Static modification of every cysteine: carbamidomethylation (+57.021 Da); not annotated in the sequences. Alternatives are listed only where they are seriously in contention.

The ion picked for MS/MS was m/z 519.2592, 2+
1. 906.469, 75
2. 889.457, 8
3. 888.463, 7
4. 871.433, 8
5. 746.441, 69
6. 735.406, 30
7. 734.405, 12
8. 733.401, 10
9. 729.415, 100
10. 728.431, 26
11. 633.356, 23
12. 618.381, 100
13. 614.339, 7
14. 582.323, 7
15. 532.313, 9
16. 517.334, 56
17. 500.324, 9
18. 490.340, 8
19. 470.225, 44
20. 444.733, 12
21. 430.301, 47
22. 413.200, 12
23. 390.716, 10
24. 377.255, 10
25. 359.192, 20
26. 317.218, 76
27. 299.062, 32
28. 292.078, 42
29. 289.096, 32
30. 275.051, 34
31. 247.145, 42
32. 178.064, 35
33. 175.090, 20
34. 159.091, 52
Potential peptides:
1) MCQTSLGLK | firm, 99%
Elemental formula: C42H76N12O14S2 | Calculated monoisotopic mass: 1036.5045 Da | Cleavages seen: 6 of 8 | Source protein: Complement C3 (LOC106569365, A0A1S3LZ12) | Location: 1579-1587 | Species: Salmo salar | Precursor neutral mass: 1036.504 Da
Peak labels: internal-CQ at 289.096 | b2 at 292.078 | y3 at 317.218 | internal-TSLG at 359.192 | y4 at 430.301 | y8-18^2 at 444.733 | y5 at 517.334 | y6 at 618.381 | y7-18 at 728.431 | y7-17 at 729.415 | y7 at 746.441 | y8-18 at 888.463 | y8 at 906.469

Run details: Organism of origin: Salmo salar. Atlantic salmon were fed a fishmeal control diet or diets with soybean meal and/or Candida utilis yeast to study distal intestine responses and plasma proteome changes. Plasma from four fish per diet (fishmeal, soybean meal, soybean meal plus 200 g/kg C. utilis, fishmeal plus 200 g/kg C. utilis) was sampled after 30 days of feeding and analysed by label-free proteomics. Sample details: material: blood plasma. Proteins were digested with trypsin. Spectra from Q Exactive.